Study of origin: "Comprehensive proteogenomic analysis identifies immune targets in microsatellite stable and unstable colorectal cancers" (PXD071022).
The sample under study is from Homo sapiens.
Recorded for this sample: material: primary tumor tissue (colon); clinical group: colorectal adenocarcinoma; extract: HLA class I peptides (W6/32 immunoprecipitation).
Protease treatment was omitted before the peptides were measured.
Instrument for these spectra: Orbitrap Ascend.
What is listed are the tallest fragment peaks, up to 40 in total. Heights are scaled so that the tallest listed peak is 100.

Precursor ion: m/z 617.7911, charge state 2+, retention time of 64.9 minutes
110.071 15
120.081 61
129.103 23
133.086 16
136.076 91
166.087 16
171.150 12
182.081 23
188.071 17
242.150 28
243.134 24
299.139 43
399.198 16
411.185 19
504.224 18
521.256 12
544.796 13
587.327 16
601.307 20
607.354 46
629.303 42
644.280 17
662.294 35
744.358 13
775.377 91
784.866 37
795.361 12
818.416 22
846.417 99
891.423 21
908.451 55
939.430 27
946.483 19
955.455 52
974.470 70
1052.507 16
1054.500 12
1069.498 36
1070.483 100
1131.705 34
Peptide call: YYIRETENF [0.99]
Error: +0.8 ppm | Bond coverage: 4 of 8 | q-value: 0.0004 | Organism: Homo sapiens | Observed mass: 1233.568 Da
Fragment assignments:
- 136.076: imm Y
- 120.081: imm F
- 908.451: y7
- 955.455: b7
- 299.139: a2
- 1069.498: b8
- 891.423: y7-NH3
- 166.087: y1
- 795.361: y6